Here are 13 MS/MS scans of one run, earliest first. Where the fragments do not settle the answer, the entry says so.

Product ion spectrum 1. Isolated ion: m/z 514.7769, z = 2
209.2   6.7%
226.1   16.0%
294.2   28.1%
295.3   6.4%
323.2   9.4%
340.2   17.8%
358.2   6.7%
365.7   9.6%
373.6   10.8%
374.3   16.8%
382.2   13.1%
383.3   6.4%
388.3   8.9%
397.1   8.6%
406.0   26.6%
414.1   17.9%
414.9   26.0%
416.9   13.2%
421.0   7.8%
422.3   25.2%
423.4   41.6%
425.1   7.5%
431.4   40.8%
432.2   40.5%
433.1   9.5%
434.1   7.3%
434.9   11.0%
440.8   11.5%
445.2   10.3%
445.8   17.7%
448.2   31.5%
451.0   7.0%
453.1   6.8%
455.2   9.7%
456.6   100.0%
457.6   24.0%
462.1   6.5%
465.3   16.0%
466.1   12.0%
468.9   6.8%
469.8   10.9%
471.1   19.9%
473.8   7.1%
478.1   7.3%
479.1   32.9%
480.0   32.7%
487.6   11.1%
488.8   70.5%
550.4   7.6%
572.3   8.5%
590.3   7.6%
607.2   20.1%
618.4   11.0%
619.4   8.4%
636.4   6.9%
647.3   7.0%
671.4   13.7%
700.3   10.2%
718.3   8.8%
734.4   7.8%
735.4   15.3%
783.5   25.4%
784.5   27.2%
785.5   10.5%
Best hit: not identified

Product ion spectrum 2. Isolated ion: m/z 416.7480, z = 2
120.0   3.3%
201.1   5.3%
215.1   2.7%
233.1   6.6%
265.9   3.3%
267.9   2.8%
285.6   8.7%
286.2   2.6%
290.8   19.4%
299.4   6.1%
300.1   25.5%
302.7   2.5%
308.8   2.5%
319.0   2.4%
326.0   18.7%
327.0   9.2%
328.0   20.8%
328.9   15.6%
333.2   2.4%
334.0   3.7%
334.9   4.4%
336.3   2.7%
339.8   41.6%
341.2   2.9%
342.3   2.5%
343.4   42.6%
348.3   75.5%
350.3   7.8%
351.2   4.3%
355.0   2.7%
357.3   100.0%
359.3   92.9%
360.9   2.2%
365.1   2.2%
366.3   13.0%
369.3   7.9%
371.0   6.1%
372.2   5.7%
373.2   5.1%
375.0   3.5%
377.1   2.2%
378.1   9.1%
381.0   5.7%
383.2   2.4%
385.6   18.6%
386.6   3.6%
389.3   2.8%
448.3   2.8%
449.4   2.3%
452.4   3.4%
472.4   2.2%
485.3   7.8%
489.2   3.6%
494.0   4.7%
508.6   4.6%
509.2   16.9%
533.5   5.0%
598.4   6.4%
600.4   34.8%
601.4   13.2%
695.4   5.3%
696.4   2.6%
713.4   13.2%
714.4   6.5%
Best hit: DLRSKIT
Reliability: 98%
PTMs: none | Calculated monoisotopic mass: 831.4814 Da
Explained peaks: y1 (120.0), y2 (233.1), y4 (448.3), y6 2+ (359.3), b4 (472.4), b5 (600.4), b6 (713.4), b6-H2O (695.4), a2 (201.1), a3 or b6 2+ (357.3), b5 iso1 (601.4), b6 iso1 (714.4)

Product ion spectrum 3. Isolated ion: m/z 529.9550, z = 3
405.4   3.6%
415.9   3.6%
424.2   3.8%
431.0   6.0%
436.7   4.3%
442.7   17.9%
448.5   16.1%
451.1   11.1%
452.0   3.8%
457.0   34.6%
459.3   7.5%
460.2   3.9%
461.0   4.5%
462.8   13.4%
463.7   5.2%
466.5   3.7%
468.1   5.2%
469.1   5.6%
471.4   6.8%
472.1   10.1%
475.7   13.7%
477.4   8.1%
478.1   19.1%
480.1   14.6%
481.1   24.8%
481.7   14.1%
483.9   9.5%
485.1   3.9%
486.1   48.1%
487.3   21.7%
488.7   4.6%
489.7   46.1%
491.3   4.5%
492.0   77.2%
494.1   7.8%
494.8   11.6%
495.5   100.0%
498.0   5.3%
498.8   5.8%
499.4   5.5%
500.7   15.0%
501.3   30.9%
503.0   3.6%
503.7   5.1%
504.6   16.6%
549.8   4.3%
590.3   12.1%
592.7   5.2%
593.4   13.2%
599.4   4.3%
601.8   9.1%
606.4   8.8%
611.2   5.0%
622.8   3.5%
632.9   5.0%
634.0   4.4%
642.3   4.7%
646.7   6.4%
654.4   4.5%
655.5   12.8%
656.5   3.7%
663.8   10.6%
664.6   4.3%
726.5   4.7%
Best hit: unassigned

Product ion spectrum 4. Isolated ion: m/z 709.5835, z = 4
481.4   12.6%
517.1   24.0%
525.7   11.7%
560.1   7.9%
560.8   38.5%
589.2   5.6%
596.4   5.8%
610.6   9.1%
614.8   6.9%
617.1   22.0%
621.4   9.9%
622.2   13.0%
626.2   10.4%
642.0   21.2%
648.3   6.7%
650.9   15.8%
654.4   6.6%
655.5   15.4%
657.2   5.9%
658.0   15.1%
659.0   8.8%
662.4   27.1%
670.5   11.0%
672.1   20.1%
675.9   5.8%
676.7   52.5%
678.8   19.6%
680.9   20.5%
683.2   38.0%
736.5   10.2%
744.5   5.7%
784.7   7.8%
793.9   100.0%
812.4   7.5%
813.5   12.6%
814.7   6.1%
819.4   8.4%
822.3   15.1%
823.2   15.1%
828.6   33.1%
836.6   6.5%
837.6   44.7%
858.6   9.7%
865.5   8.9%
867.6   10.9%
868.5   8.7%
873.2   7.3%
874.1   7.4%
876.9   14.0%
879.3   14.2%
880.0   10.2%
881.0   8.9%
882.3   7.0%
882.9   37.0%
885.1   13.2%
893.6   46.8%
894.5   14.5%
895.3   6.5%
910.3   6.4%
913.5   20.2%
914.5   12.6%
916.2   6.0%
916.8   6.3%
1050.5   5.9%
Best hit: unassigned

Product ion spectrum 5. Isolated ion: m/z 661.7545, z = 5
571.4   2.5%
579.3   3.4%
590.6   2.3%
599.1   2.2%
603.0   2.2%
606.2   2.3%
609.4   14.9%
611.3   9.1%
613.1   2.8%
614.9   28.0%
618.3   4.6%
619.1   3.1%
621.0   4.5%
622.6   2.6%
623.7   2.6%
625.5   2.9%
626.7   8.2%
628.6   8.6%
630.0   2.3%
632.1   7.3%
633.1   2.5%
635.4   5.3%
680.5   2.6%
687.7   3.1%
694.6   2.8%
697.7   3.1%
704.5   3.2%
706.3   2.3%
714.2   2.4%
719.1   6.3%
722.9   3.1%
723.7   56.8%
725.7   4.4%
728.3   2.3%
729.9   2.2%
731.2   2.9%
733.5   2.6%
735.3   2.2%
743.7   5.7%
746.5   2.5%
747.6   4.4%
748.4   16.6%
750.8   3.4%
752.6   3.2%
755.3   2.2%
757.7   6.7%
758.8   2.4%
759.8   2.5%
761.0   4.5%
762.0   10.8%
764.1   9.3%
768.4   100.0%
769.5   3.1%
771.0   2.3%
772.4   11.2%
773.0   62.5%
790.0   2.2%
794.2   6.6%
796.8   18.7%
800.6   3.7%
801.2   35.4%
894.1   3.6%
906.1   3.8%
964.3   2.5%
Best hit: unidentified

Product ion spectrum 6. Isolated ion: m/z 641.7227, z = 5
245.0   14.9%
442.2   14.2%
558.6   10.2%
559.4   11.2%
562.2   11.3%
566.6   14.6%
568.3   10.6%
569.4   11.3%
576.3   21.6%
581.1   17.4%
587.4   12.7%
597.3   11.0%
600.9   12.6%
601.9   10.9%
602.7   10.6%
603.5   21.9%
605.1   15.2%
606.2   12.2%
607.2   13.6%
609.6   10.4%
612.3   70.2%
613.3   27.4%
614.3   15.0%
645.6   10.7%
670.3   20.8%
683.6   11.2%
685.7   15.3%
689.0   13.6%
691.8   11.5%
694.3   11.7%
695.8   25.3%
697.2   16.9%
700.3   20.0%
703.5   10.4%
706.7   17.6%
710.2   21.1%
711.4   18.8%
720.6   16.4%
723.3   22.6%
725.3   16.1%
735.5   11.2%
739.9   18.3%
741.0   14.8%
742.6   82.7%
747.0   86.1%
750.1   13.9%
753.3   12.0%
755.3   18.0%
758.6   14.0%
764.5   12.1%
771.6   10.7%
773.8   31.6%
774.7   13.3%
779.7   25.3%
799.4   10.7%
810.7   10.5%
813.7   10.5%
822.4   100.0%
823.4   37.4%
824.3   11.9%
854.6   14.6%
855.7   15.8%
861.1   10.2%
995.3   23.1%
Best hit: unknown

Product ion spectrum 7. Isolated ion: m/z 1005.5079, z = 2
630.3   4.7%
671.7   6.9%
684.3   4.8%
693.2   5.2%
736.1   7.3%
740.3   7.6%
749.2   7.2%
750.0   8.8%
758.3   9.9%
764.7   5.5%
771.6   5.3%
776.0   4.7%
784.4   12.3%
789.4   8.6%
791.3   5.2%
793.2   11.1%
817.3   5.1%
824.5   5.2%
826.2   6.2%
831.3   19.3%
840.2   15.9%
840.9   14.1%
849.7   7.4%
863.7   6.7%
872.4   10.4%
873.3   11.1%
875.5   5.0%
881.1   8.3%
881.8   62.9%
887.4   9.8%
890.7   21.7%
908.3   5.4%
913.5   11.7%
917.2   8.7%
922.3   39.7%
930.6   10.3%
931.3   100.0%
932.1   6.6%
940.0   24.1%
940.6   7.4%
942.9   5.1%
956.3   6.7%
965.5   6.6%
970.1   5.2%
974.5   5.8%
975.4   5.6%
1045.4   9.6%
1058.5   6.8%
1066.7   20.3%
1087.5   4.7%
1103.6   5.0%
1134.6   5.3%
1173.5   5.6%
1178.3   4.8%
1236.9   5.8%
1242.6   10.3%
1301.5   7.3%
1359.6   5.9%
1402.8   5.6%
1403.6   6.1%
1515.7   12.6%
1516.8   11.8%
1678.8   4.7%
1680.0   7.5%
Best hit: DGTEVQQESAKQTLYTVL
Reliability: 99%
PTMs: none | Calculated monoisotopic mass: 2008.9953 Da
Explained peaks: y8 (965.5), b6 (630.3), b7 (758.3), b8 (887.4), b9 (974.5), b10 (1045.4), b11 (1173.5), b12 (1301.5), b13 (1402.8), b14 (1515.7), b15 (1678.8), b15 2+ (840.2), b16 2+ (890.7), b17 2+ (940.0), b7-H2O (740.3), b9-H2O (956.3), b14 iso1 (1516.8)

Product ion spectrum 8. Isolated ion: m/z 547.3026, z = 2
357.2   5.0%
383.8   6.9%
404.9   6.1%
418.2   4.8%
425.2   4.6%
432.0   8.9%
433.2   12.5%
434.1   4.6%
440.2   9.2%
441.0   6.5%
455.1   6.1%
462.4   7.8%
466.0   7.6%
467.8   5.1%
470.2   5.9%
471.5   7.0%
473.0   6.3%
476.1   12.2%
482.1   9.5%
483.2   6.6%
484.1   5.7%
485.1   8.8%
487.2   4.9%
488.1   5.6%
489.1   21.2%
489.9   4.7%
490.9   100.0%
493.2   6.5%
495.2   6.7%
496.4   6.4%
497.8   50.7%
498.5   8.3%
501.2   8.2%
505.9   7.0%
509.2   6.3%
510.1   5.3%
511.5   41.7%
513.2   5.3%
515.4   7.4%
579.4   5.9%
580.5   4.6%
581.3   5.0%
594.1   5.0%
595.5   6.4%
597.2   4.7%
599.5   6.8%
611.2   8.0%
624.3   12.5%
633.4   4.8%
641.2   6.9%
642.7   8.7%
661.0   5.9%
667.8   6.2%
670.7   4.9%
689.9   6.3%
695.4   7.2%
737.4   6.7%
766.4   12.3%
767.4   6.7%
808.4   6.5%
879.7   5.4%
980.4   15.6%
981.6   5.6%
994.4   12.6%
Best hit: no peptide assigned

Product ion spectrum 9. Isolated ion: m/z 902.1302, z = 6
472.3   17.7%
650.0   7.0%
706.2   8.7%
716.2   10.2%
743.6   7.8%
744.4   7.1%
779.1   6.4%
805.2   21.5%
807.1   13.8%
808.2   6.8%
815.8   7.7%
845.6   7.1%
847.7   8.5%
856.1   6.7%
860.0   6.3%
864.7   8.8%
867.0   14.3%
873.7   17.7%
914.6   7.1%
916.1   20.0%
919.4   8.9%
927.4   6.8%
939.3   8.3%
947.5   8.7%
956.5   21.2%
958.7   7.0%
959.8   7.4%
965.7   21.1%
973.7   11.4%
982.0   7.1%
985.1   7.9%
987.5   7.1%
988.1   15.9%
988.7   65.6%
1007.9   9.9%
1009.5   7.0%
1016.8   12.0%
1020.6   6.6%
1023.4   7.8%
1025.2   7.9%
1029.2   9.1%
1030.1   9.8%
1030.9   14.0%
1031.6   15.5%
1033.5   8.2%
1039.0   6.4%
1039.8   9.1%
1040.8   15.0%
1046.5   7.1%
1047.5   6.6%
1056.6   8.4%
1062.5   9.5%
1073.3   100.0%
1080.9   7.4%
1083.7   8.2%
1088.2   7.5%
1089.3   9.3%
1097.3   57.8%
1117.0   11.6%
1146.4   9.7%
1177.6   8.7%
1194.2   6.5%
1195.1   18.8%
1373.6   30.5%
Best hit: unidentified

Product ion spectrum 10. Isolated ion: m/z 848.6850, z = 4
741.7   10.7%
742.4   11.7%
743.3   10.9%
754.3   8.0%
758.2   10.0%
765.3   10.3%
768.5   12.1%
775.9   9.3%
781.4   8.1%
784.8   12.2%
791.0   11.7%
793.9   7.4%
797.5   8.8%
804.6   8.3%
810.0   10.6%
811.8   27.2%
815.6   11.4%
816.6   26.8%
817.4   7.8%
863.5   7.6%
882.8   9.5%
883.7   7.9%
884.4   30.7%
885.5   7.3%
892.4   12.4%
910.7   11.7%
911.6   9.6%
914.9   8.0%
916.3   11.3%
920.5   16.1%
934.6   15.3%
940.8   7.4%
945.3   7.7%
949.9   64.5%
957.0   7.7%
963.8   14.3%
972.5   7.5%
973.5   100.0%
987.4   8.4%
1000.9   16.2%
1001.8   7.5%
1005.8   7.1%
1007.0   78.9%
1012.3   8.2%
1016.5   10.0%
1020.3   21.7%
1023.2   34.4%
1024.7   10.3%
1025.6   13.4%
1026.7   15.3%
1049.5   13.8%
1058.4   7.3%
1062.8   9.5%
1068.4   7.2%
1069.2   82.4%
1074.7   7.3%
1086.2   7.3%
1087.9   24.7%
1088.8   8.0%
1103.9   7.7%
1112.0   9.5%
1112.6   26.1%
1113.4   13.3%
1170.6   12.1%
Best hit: DYKLGSFSSVYHKLTGKNVTFEFPVATGEGL
Reliability: 85%
PTMs: none | Calculated monoisotopic mass: 3390.7136 Da
Explained peaks: y17 2+ (884.4), b16 2+ (892.4)

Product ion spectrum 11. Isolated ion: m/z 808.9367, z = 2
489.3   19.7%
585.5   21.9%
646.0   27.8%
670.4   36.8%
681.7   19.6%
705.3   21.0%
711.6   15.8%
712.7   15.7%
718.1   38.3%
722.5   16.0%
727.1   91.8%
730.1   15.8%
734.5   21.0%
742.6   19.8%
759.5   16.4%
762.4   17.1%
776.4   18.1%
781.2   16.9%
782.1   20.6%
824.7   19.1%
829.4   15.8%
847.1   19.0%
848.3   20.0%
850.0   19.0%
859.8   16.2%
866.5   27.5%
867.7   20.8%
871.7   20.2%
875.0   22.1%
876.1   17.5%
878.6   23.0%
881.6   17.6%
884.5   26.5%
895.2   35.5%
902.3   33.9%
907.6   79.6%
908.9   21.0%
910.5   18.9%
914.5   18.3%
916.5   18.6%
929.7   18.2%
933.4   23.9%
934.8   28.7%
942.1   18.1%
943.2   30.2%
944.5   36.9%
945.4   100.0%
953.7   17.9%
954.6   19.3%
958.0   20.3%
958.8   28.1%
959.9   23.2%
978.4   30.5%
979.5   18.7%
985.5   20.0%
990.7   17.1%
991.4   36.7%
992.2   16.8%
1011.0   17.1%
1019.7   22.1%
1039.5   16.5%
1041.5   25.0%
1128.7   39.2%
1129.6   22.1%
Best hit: unidentified

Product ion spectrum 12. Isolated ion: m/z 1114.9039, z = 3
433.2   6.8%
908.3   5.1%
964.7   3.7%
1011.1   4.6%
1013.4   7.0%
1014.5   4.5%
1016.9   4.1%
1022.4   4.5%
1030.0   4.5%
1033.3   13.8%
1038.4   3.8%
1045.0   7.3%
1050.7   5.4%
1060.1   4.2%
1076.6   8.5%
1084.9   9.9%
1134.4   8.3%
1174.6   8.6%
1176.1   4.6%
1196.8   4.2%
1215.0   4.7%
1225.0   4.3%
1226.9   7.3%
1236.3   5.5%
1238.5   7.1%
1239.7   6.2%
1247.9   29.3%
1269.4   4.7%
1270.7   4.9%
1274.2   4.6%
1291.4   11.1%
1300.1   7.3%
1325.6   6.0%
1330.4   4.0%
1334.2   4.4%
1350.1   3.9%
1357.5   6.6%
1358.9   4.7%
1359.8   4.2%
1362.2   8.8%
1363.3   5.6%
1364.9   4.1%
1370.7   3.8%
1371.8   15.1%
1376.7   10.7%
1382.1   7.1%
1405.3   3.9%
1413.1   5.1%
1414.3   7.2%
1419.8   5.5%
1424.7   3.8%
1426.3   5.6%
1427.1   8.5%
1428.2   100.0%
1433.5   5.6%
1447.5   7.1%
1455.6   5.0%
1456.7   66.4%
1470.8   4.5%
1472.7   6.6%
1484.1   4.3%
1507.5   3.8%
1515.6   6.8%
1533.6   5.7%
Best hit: DVVSIENSKSDMKLLNVLSRYTSC(cam)IGPGLF
Reliability: 90%
PTMs: carbamidomethylation on C24 | Calculated monoisotopic mass: 3341.6999 Da
Explained peaks: y4 (433.2), y11 (1270.7), y12 (1357.5), y13 (1470.8), y19 2+ (1084.9), b11 (1174.6), b21 2+ (1196.8), b24 2+ (1370.7), b25 2+ (1427.1), y20-NH3 2+ (1134.4), b24-NH3 2+ or b24-H2O 2+ (1362.2)

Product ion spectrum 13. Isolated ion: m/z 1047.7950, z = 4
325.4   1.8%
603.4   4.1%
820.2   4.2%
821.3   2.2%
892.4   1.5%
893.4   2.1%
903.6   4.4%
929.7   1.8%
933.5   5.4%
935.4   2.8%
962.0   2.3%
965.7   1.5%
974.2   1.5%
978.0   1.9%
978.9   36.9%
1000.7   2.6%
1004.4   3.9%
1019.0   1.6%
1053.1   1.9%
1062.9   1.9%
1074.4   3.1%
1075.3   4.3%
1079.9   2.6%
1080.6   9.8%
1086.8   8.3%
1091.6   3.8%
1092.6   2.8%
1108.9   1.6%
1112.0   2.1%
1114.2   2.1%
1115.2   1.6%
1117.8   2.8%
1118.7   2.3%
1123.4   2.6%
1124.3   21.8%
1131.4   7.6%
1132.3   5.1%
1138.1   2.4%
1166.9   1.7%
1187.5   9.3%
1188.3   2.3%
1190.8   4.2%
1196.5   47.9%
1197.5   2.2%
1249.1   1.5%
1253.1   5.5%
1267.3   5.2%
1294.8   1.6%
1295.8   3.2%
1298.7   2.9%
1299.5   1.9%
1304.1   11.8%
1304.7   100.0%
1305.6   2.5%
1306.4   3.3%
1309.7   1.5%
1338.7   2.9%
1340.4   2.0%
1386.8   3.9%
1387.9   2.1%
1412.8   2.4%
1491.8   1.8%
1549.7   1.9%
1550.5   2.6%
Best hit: DPIDGTKGFLRGAQYAIC(cam)LALIENGKPVVSAIGC(cam)PNLPY
Reliability: 90%
PTMs: carbamidomethylation on C18 and carbamidomethylation on C34 | Calculated monoisotopic mass: 4187.1548 Da
Explained peaks: y5 (603.4), y8 (933.5), y10 (1091.6), y11 (1190.8), y13 (1386.8), y30 3+ (1086.8), b21 2+ (1131.4), b22 2+ (1187.5), b37 3+ (1304.1), y10 iso1 (1092.6), y13 iso1 (1387.9)

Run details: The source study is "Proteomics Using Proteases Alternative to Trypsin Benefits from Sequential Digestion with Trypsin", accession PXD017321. Taxonomy: Schizosaccharomyces pombe OY26. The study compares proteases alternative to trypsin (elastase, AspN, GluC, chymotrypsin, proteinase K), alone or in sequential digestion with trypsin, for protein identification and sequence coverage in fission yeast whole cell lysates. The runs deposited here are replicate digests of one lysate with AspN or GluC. Sample details: strain: oy26; material: whole cell lysate; extract: in-gel digest with AspN. The protein sample was treated with Asp-N for digestion. Peptides were fragmented with CID and the spectra were recorded on LTQ Orbitrap Elite. MS2 resolution: low (0.5 m/z tolerance).